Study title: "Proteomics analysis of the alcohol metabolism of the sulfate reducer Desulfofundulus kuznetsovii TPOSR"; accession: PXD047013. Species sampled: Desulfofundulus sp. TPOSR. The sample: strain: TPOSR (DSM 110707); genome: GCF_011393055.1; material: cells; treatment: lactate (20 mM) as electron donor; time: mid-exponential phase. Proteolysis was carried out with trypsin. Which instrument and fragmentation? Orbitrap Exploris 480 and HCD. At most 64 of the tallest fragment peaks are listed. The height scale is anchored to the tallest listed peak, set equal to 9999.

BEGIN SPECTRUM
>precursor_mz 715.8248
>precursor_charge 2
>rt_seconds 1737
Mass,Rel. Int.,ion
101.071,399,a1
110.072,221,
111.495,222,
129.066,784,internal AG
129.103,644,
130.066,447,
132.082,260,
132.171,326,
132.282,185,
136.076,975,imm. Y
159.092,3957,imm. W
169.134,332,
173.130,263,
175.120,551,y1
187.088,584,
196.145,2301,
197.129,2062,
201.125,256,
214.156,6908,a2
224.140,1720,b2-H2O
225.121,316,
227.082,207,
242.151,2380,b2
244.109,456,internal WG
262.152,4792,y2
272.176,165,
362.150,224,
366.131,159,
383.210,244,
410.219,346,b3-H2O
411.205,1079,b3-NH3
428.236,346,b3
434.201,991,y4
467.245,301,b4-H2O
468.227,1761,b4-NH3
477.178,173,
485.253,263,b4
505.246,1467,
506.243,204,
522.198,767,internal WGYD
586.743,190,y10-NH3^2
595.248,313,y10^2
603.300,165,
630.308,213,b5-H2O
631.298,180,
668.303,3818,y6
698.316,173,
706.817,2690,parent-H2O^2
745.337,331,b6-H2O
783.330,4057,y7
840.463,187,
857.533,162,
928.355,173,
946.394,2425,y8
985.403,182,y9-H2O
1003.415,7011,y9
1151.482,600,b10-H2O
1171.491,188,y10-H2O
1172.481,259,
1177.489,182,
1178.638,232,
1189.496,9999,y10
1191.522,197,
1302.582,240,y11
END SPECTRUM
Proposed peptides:
#1 QIWGYDYAGDSR (confidence 99%)
Precursor mass error: +6.1 ppm
Share of listed intensity explained: 82%
Backbone bonds with an ion: 9 of 11
Neutral mass: 1429.635 Da